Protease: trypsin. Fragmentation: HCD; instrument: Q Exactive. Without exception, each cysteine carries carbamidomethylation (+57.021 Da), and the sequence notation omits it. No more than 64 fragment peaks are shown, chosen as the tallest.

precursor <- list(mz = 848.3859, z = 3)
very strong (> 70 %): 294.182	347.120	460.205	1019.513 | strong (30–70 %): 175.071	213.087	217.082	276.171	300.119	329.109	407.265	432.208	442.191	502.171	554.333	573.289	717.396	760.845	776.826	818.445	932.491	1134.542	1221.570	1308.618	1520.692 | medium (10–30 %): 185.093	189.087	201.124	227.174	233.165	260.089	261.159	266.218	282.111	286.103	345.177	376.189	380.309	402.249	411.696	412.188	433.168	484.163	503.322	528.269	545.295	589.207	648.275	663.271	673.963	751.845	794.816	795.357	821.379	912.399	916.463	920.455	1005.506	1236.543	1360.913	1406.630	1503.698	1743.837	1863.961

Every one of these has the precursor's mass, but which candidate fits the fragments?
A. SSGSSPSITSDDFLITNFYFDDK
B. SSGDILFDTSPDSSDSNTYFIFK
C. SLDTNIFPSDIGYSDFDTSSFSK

(B)

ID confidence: confident, 99%
Peak identities: y2 294.182, y3 407.265, y4 554.333, y5 717.396, y6 818.445, y7 932.491, y8 1019.513, y9 1134.542, y10 1221.570, y11 1308.618, y13 1520.692, y13++ 760.845, y16++ 912.399, b2 175.071, b4 347.120, b5 460.205, b6 573.289, y2-H2O 276.171, y13-H2O++ 751.845, y14-H2O++ 795.357, b4-H2O 329.109, b5-H2O 442.191, a5 432.208, a6 545.295, internal SP 185.093, internal TS 189.087, internal PD 213.087, internal DT 217.082, internal IL 227.174, internal LF-CO 233.165, internal SGD 260.089, internal LF 261.159, internal SPD-H2O 282.111, internal SPD 300.119, internal LFD 376.189, internal TYF 412.188, internal PDSSDS 589.207